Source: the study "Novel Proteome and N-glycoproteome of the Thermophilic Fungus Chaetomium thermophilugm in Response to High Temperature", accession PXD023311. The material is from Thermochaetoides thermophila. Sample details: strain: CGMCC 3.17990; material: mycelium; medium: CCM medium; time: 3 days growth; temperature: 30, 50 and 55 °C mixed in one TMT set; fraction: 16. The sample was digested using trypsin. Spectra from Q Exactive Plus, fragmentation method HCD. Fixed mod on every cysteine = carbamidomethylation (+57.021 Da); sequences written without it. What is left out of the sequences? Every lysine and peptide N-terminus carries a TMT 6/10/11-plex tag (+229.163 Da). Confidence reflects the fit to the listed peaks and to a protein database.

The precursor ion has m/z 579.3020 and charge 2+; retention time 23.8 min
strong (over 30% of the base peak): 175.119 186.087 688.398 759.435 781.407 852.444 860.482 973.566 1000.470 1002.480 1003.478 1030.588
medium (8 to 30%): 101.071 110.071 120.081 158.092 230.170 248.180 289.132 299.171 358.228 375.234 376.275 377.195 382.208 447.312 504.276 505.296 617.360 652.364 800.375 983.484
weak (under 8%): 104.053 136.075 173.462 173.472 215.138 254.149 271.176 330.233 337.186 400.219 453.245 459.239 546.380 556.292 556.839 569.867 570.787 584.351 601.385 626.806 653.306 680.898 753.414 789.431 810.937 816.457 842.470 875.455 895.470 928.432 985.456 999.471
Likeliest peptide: QFFEAMR
Confidence: 99%
Other contenders: none
Calculated monoisotopic mass: 1156.5902 Da
Error: -0.7 ppm
Explained intensity: 30%
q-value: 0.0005
Protein: Putative holocytochrome-c1 synthase (CTHT_0020930_2, P9WES7)
Position in protein: 144-150
Organism: Chaetomium thermophilum
Measured neutral mass: 1156.589 Da
Residues whose order the peaks leave open: none
Peak labels: y1 (175.119), y3 (377.195), y5 (653.306), y6 (800.375), b1 (358.228), b2 (505.296), b3 (652.364), b4 (781.407), b5 (852.444), b6 (983.484), y1-NH3 (158.092), y2-NH3 (289.132), a1 (330.233), a4 (753.414), parent-NH3 2+ (570.787), immonium Q (101.071), immonium M (104.053), immonium F (120.081), tag ion (230.170)